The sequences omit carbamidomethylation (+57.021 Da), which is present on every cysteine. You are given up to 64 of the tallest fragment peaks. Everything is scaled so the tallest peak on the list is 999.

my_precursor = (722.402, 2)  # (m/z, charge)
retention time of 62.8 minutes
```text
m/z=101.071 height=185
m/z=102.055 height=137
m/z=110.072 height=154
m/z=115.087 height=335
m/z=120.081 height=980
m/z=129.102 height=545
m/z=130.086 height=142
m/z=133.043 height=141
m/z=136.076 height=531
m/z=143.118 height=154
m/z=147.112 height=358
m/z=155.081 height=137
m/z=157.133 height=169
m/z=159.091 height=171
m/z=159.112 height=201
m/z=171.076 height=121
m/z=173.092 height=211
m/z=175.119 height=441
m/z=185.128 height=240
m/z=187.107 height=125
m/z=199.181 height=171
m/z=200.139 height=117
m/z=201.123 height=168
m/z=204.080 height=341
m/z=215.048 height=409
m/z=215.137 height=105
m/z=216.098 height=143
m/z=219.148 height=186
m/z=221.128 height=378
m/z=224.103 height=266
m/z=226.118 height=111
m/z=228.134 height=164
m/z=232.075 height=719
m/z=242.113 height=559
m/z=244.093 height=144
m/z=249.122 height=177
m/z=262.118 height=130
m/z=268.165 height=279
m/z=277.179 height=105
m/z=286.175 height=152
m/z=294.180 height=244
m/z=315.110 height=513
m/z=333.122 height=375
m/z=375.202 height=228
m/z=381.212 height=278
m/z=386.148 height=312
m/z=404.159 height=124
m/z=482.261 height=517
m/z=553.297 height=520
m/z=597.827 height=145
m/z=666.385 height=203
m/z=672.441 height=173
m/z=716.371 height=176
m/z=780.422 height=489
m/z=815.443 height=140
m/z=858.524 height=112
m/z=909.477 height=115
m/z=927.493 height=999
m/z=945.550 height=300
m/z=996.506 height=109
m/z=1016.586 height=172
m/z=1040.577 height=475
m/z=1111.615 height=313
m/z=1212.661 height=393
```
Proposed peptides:
#1 LADQASWTIGLIR - fairly confident
Modified residues: none
Formula: C65H106N18O19
Calculated monoisotopic mass: 1442.7882 Da
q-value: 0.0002
Taxon: Phaeodactylum tricornutum
Precursor neutral mass: 1442.789 Da
Order not fixed by the main ion series: L1-A2, D3-Q4, T8-I12
Fragment ions: 175.119 = y1, 945.550 = y8, 185.128 = b2, 101.071 = immonium Q, 672.441 = y6, 1016.586 = y9, 159.091 = immonium W, 157.133 = a2, 858.524 = y7
Apparently also in the isolation window: ACTALFNIATSFK, 2+, precursor 722.37. Ions: 147.112 = y1, 232.075 = b2, 294.180 = y2, 333.122 = b3, 381.212 = y3, 404.159 = b4, 482.261 = y4, 553.297 = y5, 666.385 = y6, 780.422 = y7, 927.493 = y8, 1040.577 = y9, 1111.615 = y10, 1212.661 = y11

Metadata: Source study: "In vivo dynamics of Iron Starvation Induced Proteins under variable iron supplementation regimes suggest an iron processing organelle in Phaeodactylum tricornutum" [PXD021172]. Sample from Phaeodactylum tricornutum. The sample: material: cells. Digested with trypsin. For these measurements the instrument was Q Exactive Plus.